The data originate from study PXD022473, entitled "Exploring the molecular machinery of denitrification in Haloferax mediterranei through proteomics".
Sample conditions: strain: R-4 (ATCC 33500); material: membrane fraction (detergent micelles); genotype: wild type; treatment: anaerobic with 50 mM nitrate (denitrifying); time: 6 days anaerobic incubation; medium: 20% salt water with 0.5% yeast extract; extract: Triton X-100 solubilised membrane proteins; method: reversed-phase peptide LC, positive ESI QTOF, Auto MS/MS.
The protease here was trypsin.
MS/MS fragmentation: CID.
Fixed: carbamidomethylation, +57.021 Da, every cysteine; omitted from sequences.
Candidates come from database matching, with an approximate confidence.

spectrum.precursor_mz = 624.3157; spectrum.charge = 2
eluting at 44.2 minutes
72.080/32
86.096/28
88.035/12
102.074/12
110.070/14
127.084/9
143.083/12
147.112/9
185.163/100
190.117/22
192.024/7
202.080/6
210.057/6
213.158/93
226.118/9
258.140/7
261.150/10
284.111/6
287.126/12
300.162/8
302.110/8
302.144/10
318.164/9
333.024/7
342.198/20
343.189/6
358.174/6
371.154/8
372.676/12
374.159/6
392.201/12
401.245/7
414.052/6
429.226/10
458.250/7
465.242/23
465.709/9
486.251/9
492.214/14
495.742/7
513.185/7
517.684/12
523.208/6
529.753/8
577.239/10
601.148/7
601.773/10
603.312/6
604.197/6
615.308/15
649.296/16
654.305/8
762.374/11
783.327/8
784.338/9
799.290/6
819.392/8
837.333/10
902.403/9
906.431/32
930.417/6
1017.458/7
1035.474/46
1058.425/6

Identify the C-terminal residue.
K, that is, lysine.

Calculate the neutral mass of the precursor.
It is 1246.617 Da, since (m/z − 1.00728) × 2 gives that value.

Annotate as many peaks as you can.
y1 +K (147.112), y2 +N (261.150), y3 +M (392.201), y6 +DAA (649.296), y7 +I (762.374), y8 +G (819.392), y9 +S (906.431), y10 +E (1035.474), b2 +VL (213.158), b3 +E (342.198), b4 +S (429.226), b5 +G (486.251), y10-H2O (1017.458), a2 (185.163), p-H2O²⁺ (615.308), immonium V (72.080), immonium L/I (86.096)

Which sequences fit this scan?
VLESGIDAAMNK
Estimated probability: 99%

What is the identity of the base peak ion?
The ion at m/z 185.163 is a2, corresponding to the first 2 residues (VL), charge 1+, minus CO.

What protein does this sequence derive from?
DUF502 domain-containing protein (HFX_0315, I3R1E4), residues 82 to 93.